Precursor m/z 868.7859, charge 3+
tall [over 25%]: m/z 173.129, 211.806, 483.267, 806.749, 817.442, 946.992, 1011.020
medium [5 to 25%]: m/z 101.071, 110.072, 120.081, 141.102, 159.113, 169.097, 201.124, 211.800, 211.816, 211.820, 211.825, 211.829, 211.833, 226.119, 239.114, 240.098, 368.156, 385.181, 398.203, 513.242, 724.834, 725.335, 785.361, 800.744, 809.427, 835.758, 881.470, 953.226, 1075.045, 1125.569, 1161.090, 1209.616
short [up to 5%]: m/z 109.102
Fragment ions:
483.267  y9^2
817.442  y15^2
881.470  y16^2 +Q
946.992  y17^2 +M
1011.020  y18^2 +Q
1075.045  y19^2 +Q
1125.569  y20^2 +T
1161.090  y21^2 +A
1209.616  y22^2 +P
806.749  y22^3
835.758  y23^3 +S
169.097  b2-H2O
159.113  a2
398.203  int PATQ
101.071  immonium Q
Match: VSPATQQMQPTQTIQPPQPTGGRR (very likely)
Modifications: none
Formula: C109H182N36O36S
Precursor error: +4.6 ppm
Intensity explained: 49%
Bond coverage: 10 of 23
Protein: Cyclic AMP-responsive element-binding protein 5 (CREB5, Q02930)
Species: Homo sapiens

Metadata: Origin (species): Homo sapiens. Conditions of this sample: strain: U2OS; material: cells; extract: SUMO-modified peptides enriched; method: Q Exactive HF, fractionated; fraction: fraction 6. The fragmentation method was HCD.